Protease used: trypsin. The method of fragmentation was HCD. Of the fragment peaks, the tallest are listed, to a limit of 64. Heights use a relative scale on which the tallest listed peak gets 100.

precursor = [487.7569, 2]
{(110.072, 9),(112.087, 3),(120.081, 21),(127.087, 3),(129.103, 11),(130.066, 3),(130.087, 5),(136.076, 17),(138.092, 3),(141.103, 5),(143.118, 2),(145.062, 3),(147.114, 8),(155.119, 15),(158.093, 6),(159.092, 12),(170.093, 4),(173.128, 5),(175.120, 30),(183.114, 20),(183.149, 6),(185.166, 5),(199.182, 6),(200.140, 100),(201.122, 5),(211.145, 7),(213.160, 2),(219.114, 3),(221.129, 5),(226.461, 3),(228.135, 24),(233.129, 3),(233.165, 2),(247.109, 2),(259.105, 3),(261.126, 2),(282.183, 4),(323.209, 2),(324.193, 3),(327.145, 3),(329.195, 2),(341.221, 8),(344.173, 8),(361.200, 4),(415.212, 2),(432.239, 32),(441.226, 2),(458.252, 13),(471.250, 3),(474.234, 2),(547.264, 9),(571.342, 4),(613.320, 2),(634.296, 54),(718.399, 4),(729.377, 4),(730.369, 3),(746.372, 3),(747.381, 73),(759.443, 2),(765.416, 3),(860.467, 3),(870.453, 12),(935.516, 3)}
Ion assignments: [(112.087, "imm R-17"), (158.093, "y1-17"), (159.092, "imm W"), (173.128, "int(LS-28)"), (175.120, "y1"), (183.114, "int(LS-18)"), (200.140, "a2"), (201.122, "int(LS)"), (228.135, "b2"), (323.209, "b3-18"), (324.193, "b3-17"), (341.221, "b3"), (344.173, "y2-17"), (361.200, "y2"), (415.212, "y3-17"), (432.239, "y3"), (547.264, "y4"), (634.296, "y5"), (729.377, "y6-18"), (747.381, "y6"), (860.467, "y7")]
ID: NLLSDAWR, 99%
Modified residues: none; Chemical formula: C43H67N13O13; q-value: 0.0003; Neutral mass: 973.499 Da; Order taken from the database: none